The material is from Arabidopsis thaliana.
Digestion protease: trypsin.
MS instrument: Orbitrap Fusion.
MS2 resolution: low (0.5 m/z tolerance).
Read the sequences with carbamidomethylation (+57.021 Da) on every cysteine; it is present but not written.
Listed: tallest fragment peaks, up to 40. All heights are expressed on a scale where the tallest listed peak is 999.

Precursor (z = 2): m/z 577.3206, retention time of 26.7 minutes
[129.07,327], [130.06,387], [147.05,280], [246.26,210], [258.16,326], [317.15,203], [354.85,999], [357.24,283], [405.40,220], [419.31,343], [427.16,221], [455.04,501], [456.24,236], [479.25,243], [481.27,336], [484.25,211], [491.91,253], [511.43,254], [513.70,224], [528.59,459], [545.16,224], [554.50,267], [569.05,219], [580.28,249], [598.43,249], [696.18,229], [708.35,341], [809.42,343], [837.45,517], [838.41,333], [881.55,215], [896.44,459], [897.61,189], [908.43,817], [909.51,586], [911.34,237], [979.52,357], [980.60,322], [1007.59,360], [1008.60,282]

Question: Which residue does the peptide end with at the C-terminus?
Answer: Residue: lysine (K).

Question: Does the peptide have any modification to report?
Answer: None.

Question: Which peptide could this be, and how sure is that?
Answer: TRPGPAQEAVK, probability 99%

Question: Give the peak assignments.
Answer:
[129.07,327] y1-H2O, [130.06,387] ?, [147.05,280] y1, [246.26,210] y2, [258.16,326] b2, [317.15,203] y3, [354.85,999] b7(2+), [357.24,283] ?, [405.40,220] ?, [419.31,343] b8(2+), [427.16,221] ?, [455.04,501] ?, [456.24,236] ?, [479.25,243] ?, [481.27,336] ?, [484.25,211] ?, [491.91,253] ?, [511.43,254] ?, [513.70,224] ?, [528.59,459] ?, [545.16,224] ?, [554.50,267] ?, [569.05,219] ?, [580.28,249] b6, [598.43,249] ?, [696.18,229] ?, [708.35,341] b7, [809.42,343] ?, [837.45,517] b8, [838.41,333] b8+i, [881.55,215] ?, [896.44,459] y9, [897.61,189] y9+i, [908.43,817] b9, [909.51,586] b9+i, [911.34,237] ?, [979.52,357] ?, [980.60,322] ?, [1007.59,360] b10, [1008.60,282] b10+i

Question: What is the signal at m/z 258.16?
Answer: The m/z 258.16 peak is b2, meaning the first 2 residues (TR), charge 1+.

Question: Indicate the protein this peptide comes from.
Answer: Vacuolar protein sorting-associated protein 60.1 (VPS60-1, Q9LPN5), residues 52 to 62 (not unique: other genes encoding it, 1).